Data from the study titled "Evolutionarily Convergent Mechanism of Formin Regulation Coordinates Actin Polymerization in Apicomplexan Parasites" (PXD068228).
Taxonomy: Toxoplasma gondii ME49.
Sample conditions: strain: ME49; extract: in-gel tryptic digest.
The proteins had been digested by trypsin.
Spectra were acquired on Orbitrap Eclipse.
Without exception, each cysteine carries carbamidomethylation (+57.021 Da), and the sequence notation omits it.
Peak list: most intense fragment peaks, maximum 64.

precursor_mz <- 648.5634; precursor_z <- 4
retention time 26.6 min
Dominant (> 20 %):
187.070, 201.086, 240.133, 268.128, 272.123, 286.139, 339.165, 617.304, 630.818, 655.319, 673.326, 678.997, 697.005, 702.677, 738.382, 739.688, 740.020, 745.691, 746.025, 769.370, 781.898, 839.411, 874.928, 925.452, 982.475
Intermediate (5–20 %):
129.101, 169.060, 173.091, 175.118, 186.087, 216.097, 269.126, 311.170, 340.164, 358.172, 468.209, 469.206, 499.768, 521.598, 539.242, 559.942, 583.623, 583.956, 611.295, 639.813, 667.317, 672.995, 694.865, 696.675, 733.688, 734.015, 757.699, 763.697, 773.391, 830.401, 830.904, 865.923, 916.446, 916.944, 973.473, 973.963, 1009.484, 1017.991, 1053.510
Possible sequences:
* EGVAEAANTADSSKPNVSASESASRR (confident)
Modifications: none
Calculated monoisotopic mass: 2590.2219 Da
Explained intensity: 82%
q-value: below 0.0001
Order taken from the database: E1-G2, P15-R25
Identified fragments:
y_1	175.118
y_12^2+	630.818
y_13^2+	694.865
y_14^2+	738.382
y_15^2+	781.898
y_15^3+	521.598
y_16^2+	839.411
y_16^3+	559.942
y_17^2+	874.928
y_17^3+	583.623
y_18^2+	925.452
y_18^3+	617.304
y_19^2+	982.475
y_19^3+	655.319
y_20^2+	1017.991
y_20^3+	678.997
y_21^2+	1053.510
y_21^3+	702.677
y_22^3+	745.691
y_23^3+	769.370
b_2	187.070
b_3	286.139
y_15-NH3^2+	773.391
y_16-H2O^2+	830.401
y_16-NH3^2+	830.904
y_17-H2O^2+	865.923
y_18-H2O^2+	916.446
y_18-NH3^2+	916.944
y_19-H2O^2+	973.473
y_19-NH3^2+	973.963
y_20-NH3^2+	1009.484
b_2-H2O	169.060
b_3-H2O	268.128
b_4-H2O	339.165
b_5-H2O	468.209
b_6-H2O	539.242
TA internal	173.091
AN internal	186.087
AE internal	201.086
NT internal	216.097
AEA internal	272.123
PNV internal	311.170
AANT internal	358.172
y_17^3+ isotope	583.956
y_22^3+ isotope	746.025